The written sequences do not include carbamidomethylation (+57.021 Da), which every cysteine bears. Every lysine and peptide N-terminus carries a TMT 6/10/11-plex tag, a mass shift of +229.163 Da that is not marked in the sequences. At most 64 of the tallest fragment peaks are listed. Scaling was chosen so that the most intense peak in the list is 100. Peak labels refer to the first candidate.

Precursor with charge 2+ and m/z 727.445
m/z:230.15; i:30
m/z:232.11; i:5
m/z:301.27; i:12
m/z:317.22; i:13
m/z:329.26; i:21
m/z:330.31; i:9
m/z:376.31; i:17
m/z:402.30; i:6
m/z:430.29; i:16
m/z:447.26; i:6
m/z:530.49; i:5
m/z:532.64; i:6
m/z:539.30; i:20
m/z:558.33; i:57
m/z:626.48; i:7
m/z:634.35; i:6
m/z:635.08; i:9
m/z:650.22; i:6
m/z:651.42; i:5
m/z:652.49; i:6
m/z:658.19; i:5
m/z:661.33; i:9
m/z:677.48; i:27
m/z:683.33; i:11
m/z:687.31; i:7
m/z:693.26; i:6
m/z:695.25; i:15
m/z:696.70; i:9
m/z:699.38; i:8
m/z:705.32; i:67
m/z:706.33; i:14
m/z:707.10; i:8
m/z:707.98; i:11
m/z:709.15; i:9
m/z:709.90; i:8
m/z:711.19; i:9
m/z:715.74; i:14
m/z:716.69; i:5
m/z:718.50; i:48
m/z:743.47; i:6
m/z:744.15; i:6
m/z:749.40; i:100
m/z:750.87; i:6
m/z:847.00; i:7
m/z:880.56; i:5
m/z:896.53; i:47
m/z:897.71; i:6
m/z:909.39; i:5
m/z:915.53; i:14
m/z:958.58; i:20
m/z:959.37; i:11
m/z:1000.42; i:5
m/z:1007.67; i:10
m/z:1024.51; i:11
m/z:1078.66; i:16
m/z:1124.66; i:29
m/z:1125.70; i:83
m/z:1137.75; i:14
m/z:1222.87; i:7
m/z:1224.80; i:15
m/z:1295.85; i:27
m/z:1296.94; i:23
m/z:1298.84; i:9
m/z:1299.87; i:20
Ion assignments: 376.31 y1 +K; 539.30 y2 +Y; 652.49 y3 +L; 749.40 y4 +P; 896.53 y5 +F; 1024.51 y6 +Q; 1137.75 y7 +L; 317.22 b1 +S; 430.29 b2 +L; 558.33 b3 +Q; 705.32 b4 +F; 915.53 b6 +PL; 1078.66 b7 +Y; 634.35 y3-H2O; 687.31 b4-H2O; 402.30 a2; 530.49 a3; 718.50 precursor-H2O++; 706.33 b4 M+1; 897.71 y5 M+1
Interpretation: SLQFPLYK [secure]
Modifications: only the fixed ones
Elemental formula: C65[13C]8H114N12[15N]2O16
Monoisotopic mass: 1452.8746 Da
Matched intensity: 47%
Organism: Paratrimastix pyriformis
Observed mass: 1452.875 Da

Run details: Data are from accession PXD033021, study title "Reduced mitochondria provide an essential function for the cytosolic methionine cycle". Sample source (organism): Paratrimastix pyriformis. Digested with trypsin. For these measurements the instrument was Orbitrap Fusion and fragmentation was done by CID. Expect fragment mass errors of up to 0.5 m/z.